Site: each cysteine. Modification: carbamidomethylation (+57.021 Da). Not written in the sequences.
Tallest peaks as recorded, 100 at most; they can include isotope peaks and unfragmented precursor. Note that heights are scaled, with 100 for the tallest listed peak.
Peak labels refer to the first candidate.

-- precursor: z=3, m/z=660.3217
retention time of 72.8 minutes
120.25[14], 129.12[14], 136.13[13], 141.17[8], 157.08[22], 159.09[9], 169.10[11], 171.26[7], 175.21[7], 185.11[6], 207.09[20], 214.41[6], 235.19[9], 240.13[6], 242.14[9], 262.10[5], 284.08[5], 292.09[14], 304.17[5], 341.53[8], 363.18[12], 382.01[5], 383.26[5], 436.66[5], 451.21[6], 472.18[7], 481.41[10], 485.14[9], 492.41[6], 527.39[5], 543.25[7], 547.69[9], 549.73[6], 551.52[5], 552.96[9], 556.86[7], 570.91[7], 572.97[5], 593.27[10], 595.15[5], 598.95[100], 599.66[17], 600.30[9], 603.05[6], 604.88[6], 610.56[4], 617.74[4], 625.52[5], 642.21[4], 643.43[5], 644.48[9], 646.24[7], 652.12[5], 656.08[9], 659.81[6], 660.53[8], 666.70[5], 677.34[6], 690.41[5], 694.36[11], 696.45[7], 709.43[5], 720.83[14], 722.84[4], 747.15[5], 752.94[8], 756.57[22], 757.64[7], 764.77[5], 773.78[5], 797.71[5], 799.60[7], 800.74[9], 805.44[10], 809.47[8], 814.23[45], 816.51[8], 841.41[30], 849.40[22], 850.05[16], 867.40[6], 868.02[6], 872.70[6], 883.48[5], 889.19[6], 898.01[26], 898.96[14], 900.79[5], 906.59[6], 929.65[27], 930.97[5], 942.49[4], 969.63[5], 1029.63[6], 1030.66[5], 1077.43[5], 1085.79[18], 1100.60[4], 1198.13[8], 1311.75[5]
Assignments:
| m/z | ion |
|---|---|
| 175.21 | y1 |
| 694.36 | y5 |
| 841.41 | y6 |
| 969.63 | y7 |
| 599.66 | y9^2+ |
| 1311.75 | y10 |
| 720.83 | y11^2+ |
| 756.57 | y12^2+ |
| 814.23 | y13^2+ |
| 849.40 | y14^2+ |
| 898.01 | y15^2+ |
| 185.11 | b2 |
| 643.43 | b12^2+ |
| 677.34 | y5-NH3 |
| 157.08 | a2 or y1-H2O |
| 120.25 | immonium F |
Interpretation: LAPADAENVEKFFEENR (99%)
Modified residues: none; Precursor error: +0.0 ppm; Share of listed intensity explained: 26%; Bond coverage: 11 of 16; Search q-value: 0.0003; Residues whose order the peaks leave open: L1-A2, V9-E10, F13-N16

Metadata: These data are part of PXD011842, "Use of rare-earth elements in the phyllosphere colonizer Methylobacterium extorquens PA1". organism=Methylorubrum extorquens PA1. Sample details: strain: PA1; material: bacterial cells. The sample was digested using trypsin. Measured on Orbitrap Fusion (HCD). Expect fragment mass errors of up to 0.5 m/z.